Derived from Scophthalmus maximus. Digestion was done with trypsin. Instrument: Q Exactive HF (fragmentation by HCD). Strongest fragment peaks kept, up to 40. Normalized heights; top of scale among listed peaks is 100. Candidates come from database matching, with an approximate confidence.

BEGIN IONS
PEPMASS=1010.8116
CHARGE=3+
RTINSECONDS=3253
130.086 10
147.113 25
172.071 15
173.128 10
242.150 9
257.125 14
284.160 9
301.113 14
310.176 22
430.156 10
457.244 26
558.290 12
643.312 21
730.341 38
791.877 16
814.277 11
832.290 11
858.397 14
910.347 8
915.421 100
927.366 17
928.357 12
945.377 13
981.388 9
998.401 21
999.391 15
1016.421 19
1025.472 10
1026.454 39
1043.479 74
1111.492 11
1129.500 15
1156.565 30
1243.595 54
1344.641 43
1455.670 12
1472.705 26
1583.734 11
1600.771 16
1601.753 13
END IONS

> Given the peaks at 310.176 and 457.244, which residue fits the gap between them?
gap=147.068; residue=phenylalanine (F); residue mass=147.068

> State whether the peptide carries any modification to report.
No modification to report.

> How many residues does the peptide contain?
28 amino acid residues.

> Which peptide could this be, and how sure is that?
GNEEEDGTLALTSIQQTSIQGQSGEFYK
Confidence in the match: secure

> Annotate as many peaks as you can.
- 915.421: y8
- 1043.479: y9
- 1243.595: y11
- 1344.641: y12
- 1026.454: y9-NH3
- 730.341: y6
- 1156.565: y10
- 1472.705: y13
- 457.244: y3
- 147.113: y1
- 310.176: y2
- 998.401: b10-H2O
- 643.312: y5
- 1016.421: b10
- 927.366: b9-H2O
- 1600.771: y14
- 791.877: y14-H2O^2
- 1129.500: b11
- 172.071: b2
- 999.391: b10-NH3
- 858.397: y7
- 257.125: internal QQ
- 301.113: b3
- 945.377: b9
- 928.357: b9-NH3
- 1455.670: y13-NH3
- 1111.492: b11-H2O
- 1583.734: y14-NH3
- 832.290: b8
- 814.277: b8-H2O
- 430.156: b4
- 1025.472: y9-H2O
- 130.086: y1-NH3
- 242.150: internal IQ

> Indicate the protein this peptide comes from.
Dolichyl-diphosphooligosaccharide--protein glycosyltransferase subunit 1 (F2P81_013008, A0A6A4STM7), residues 83 to 110; it is shared, with other genes numbering 1.

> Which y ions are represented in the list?
y1, y2, y3, y5, y6, y7, y8, y9, y10, y11, y12, y13 and y14.

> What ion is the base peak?
Peak m/z 915.421 -> y8: the last 8 residues (GQSGEFYK), charge 1+.

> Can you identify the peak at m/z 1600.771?
It is y14 at m/z 1600.771: the last 14 residues (QQTSIQGQSGEFYK), charge 1+.